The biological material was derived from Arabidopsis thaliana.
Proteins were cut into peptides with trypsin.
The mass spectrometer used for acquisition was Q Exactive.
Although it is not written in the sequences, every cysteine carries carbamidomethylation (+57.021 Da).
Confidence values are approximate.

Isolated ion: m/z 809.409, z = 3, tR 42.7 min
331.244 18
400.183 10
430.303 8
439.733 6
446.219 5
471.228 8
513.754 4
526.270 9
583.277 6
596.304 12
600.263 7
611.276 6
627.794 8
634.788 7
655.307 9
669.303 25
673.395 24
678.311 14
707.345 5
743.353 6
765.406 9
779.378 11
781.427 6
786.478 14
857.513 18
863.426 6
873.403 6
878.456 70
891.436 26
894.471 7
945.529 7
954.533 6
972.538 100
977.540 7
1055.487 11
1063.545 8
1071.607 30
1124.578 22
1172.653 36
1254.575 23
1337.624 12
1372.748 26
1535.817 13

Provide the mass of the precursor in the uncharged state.
Applying (m/z − 1.00728) × 3 yields 2425.205 Da.

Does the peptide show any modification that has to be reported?
Yes, it is modified: formylation on S14.

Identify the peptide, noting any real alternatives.
SPSQAEKYYAETVS[Formyl]ALNEVLAK, probability 0.90

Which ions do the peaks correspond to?
ion	m/z
b4	400.183
y4	430.303
b8++	446.219
b5	471.228
int(KYYA)	526.270
b6	600.263
b11++	627.794
b12-H2O++	669.303
y6	673.395
b12++	678.311
y7	786.478
y8	857.513
b8-H2O	873.403
b8	891.436
y9-H2O	954.533
y9	972.538
y10	1071.607
y11	1172.653
b11	1254.575
b12-H2O	1337.624
y13	1372.748
y14	1535.817

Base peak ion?
Identity of m/z 972.538: y9 - the last 9 residues (SALNEVLAK), charge 1+.

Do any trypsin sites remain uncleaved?
Total missed: 1 (after K7).